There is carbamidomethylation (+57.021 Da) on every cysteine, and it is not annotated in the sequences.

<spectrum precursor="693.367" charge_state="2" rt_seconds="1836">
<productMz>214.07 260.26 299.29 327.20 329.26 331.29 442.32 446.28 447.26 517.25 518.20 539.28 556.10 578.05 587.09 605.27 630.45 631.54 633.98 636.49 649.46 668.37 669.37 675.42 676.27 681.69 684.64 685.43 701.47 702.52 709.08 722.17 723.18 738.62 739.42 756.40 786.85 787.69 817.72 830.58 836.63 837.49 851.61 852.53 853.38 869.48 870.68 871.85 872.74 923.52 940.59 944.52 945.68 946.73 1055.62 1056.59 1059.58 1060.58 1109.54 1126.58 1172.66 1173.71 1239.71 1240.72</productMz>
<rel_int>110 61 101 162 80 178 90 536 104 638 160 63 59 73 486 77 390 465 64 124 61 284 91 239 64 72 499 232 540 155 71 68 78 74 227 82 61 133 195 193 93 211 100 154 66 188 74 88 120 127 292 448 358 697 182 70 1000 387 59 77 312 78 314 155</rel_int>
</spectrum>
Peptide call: GGVIDNEALADALK
Probability correct: 99%
Other candidates: none close
Mods: none
Formula: C59H100N16O22
Share of listed intensity explained: 71%
Backbone bonds with an ion: 12 of 13
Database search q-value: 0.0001
Precursor neutral mass: 1384.719 Da
Order not shown by the fragments: none
Peaks accounted for:
* 214.07 = b3+
* 260.26 = y2+
* 299.29 = a4+
* 327.20 = b4+
* 331.29 = y3+
* 442.32 = b5+
* 446.28 = y4+
* 447.26 = y4+ isotope
* 517.25 = y5+
* 518.20 = y5+ isotope
* 539.28 = b6-NH3+
* 578.05 = y11-H2O++
* 587.09 = y11++
* 630.45 = y6+
* 636.49 = y12++
* 668.37 = b7-NH3+
* 669.37 = b7-NH3+ isotope
* 684.64 = precursor-H2O++
* 701.47 = y7+
* 702.52 = y7+ isotope
* 739.42 = b8-NH3+
* 756.40 = b8+
* 830.58 = y8+
* 852.53 = b9-NH3+
* 853.38 = b9-NH3+ isotope
* 869.48 = b9+
* 923.52 = b10-NH3+
* 940.59 = b10+
* 944.52 = y9+
* 1055.62 = b11+
* 1056.59 = b11+ isotope
* 1059.58 = y10+
* 1060.58 = y10+ isotope
* 1109.54 = b12-NH3+
* 1126.58 = b12+
* 1172.66 = y11+
* 1173.71 = y11+ isotope
* 1239.71 = b13+
* 1240.72 = b13+ isotope

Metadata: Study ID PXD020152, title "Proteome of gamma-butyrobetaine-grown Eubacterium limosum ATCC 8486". The biological material was derived from Eubacterium limosum. Experimental condition: strain: ATCC 8486; genome: CP019962.1; material: cells; treatment: gamma-butyrobetaine as growth substrate; dose: 50 mM; medium: defined anaerobic low salt medium. Protease: trypsin. Note that the instrument was Orbitrap Fusion. Low-resolution MS/MS; allow 0.5 m/z on fragment masses.